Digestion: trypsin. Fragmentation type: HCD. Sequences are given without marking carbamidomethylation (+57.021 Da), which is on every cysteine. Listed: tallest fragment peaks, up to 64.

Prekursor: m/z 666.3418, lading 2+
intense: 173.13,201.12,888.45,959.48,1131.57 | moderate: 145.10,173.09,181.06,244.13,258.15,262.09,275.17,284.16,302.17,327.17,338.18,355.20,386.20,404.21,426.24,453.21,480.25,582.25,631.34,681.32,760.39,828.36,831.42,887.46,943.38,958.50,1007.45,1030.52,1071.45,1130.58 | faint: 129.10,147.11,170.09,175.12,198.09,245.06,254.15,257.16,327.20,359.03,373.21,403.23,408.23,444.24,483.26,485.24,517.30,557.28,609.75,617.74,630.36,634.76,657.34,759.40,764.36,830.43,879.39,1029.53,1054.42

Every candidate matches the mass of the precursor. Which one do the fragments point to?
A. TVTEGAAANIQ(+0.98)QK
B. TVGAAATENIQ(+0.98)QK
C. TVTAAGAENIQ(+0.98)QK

TVTAAGAENIQ(+0.98)QK, choice C.

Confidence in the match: 0.85
Could also be: TVTAAGAEN(+0.98)IQQK - 0.10
Annotation (top candidate):
129.10	y(1)-H2O+
145.10	int(TA-CO)
147.11	y(1)+
173.09	int(TA)
173.13	a(2)+
201.12	b(2)+
244.13	int(TAA)
257.16	y(2)-H2O+
258.15	y(2)-NH3+
275.17	y(2)+
284.16	b(3)-H2O+
302.17	b(3)+
355.20	b(4)-H2O+
373.21	b(4)+
386.20	y(3)-H2O+
404.21	y(3)+
426.24	b(5)-H2O+
444.24	b(5)+
480.25	y(9)++
485.24	int(NIQ(+0.98)Q)
517.30	y(4)+
557.28	y(11)-H2O++
631.34	y(5)+
657.34	prec-H2O++
760.39	y(6)+
831.42	y(7)+
888.45	y(8)+
959.48	y(9)+
1030.52	y(10)+
1131.57	y(11)+